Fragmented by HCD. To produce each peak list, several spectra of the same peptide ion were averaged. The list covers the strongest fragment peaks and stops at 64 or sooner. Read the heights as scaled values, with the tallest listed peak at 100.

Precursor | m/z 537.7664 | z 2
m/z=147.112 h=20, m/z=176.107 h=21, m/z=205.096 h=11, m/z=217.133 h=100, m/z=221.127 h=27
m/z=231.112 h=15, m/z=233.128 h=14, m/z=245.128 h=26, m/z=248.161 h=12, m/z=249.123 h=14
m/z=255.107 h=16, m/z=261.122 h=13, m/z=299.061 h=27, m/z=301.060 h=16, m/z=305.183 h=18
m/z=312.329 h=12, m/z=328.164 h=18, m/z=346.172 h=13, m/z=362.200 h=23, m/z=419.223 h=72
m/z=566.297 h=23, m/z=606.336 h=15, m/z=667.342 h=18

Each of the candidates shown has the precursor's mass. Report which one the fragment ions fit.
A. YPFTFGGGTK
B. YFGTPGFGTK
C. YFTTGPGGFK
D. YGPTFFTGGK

A
For the b and y ions, the match counts are 8 for A, 4 for B, 1 for C and 2 for D.

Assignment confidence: 99%
Assigned peaks: y1+ = 147.112; a2+ = 233.128; y2+ = 248.161; b2+ = 261.122; y3+ = 305.183; int PFT-H2O = 328.164; int PFT = 346.172; y4+ = 362.200; y5+ = 419.223; y6+ = 566.297; y7+ = 667.342